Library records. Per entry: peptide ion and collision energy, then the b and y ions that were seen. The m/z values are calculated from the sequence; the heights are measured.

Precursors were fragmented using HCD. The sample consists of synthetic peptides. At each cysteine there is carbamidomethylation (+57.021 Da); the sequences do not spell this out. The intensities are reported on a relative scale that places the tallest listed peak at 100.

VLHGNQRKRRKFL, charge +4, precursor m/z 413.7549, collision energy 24
213.160 5 b2
350.219 2 b3
415.927 1 y9+++
434.934 11 y10+++
480.620 100 y11+++
518.315 39 y12+++
651.897 1 y10++

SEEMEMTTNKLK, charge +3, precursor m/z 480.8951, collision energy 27
147.113 27 y1
217.082 66 b2
260.197 12 y2
346.124 12 b3
352.719 4 y6++
418.239 6 y7++
482.760 7 y8++
548.280 35 y9++
603.382 23 y5
612.802 100 y10++
677.323 24 y11++
704.430 24 y6
835.471 22 y7
964.513 13 y8

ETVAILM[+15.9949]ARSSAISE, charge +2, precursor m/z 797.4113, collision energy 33
148.060 33 y1
231.098 33 b2
235.092 100 y2
330.166 47 b3
348.177 6 y3
401.203 62 b4
419.214 1 y4
501.276 1 b9++
514.287 13 b5
544.792 1 b10++
588.308 1 b11++
627.371 2 b6
749.379 14 y7
774.407 1 b7
820.416 31 y8
967.451 33 y9
1001.545 5 b9
1080.535 64 y10
1088.577 2 b10
1175.609 6 b11
1193.620 27 y11
1246.646 31 b12
1264.657 28 y12
1359.730 13 b13
1363.725 5 y13

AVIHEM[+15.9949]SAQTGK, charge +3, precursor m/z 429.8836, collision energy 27
147.113 6 y1
171.113 24 b2
204.134 11 y2
305.182 19 y3
433.241 8 y4
502.727 86 y9++
504.278 8 y5
559.269 100 y10++
591.310 11 y6
608.803 23 y11++
697.334 3 b6
738.345 9 y7
784.366 5 b7
867.388 34 y8
1004.447 3 y9

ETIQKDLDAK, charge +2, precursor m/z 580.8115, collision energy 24
147.113 37 y1
218.150 100 y2
231.098 19 b2
333.177 16 y3
344.182 6 b3
409.224 8 y7++
446.261 37 y4
465.766 48 y8++
472.240 13 b4
507.759 2 b9++
516.290 49 y9++
561.288 30 y5
689.383 39 y6
715.362 23 b6
817.441 36 y7
828.446 6 b7
930.525 26 y8
943.473 68 b8
1014.510 19 b9

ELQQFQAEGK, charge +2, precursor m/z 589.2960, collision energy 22
147.113 12 y1
204.134 72 y2
243.134 21 b2
333.177 32 y3
371.193 21 b3
404.214 68 y4
468.233 95 y8++
499.251 14 b4
524.775 18 y9++
532.273 75 y5
646.320 7 b5
679.341 100 y6
774.378 7 b6
807.400 88 y7
935.458 64 y8
974.458 7 b8

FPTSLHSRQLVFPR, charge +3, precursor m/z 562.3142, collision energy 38
175.119 21 y1
245.128 6 b2
272.172 8 y2
419.240 7 y3
501.796 12 y8++
518.309 7 y4
570.325 26 y9++
626.867 14 y10++
631.393 3 y5
633.851 1 b11++
670.383 56 y11++
720.907 100 y12++
759.451 6 y6
769.434 34 y13++
1266.695 1 b11